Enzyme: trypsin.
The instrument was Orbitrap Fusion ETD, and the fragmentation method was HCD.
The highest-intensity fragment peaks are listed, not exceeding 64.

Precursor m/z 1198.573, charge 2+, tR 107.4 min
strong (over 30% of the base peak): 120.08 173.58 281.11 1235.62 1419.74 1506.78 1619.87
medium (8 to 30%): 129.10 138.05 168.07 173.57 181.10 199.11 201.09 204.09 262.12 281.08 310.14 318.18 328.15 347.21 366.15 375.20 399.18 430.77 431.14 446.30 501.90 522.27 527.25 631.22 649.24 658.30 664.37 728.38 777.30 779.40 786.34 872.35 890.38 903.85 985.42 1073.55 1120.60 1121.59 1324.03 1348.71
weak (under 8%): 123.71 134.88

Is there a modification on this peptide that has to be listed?
Yes. Modification entry: methylthio (MMTS) blocking on C1.

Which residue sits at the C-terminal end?
K, that is, lysine.

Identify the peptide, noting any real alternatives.
C(mmts)TPTEAQLSAIDDLIDSMSLVK
Match confidence: 99%
Alternatives: nothing close

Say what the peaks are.
mz,ion
129.10,y1-H2O
310.14,internal PTE-H2O
328.15,internal PTE
431.14,b4-H2O
446.30,y4
527.25,internal PTEAQ
631.22,b6-H2O
649.24,b6
664.37,y6
777.30,b7
779.40,y7
890.38,b8
1073.55,y20++
1120.60,y10
1235.62,y11
1348.71,y12
1419.74,y13
1506.78,y14
1619.87,y15

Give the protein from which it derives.
X-ray repair cross-complementing protein 5 (Xrcc5, P27641), residues 444 to 465.